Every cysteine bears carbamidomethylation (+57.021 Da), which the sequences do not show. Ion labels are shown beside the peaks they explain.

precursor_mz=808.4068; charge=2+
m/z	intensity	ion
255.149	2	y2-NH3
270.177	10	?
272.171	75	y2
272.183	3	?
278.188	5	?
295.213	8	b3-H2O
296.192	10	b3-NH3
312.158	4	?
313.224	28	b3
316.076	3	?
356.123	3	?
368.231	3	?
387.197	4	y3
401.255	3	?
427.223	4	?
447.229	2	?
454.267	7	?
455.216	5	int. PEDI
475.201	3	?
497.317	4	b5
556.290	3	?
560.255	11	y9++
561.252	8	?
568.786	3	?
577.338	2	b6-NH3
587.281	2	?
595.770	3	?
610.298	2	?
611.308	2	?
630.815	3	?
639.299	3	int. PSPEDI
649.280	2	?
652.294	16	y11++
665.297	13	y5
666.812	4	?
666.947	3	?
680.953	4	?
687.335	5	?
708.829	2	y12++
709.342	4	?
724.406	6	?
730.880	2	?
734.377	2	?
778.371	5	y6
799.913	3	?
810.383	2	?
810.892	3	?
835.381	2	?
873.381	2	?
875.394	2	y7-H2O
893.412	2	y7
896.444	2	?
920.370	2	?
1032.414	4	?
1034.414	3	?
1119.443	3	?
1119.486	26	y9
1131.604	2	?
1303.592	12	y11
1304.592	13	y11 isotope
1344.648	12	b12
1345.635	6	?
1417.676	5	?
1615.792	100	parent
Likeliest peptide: AKLPSPEDIYDDPR - confident, 99%
PTMs: none
Monoisotopic mass: 1614.7890 Da
Explained intensity: 70%
Neutral mass: 1614.799 Da
Residues whose order the peaks leave open: A1-K2, P4-S5, P6-E7, Y10-D11, P13-R14

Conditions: Material from Caulobacter vibrioides NA1000 was analysed. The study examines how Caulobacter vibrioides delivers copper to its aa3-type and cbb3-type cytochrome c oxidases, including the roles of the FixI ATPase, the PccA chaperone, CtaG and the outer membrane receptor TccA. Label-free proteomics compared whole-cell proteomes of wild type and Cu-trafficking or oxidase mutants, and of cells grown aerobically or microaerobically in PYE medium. Peptides were generated by digestion with trypsin. Source instrument: timsTOF Pro.